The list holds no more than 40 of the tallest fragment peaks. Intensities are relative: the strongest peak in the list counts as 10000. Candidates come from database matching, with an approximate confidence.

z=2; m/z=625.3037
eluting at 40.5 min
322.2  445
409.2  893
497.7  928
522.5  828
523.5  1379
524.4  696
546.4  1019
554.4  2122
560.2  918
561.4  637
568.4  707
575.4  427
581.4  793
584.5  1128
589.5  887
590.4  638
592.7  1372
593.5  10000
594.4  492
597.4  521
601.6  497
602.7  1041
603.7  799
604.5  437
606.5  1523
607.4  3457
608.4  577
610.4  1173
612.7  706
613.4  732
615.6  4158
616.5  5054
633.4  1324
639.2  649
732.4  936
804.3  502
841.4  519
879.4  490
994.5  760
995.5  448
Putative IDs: {"AAIDM[+15.9949]VSHSFR": 0.99}
Molecular formula: C53H84N16O17S
Calculated monoisotopic mass: 1248.5921 Da
Precursor error: +0.6 ppm
Cleavages seen: 8 of 10
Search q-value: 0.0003
Stretches of unproven order: F10-R11
Assigned peaks:
322.2 y2
409.2 y3
546.4 y4
633.4 y5
732.4 y6
879.4 y7
994.5 y8
497.7 y8++
554.4 y9++
841.4 b8
616.5 precursor-H2O++
995.5 y8 iso1

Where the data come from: Origin (species): Clostridioides difficile 630. Sample details: strain: 630Δerm; material: cells; extract: cytosolic protein fraction; medium: brain heart infusion (BHI) complex medium; time: late exponential phase; internal standard: 15N-labelled cells grown on 15N-CDCM. Digestion enzyme: trypsin. Measured on LTQ Orbitrap Velos (CID). Expect fragment mass errors of up to 0.5 m/z.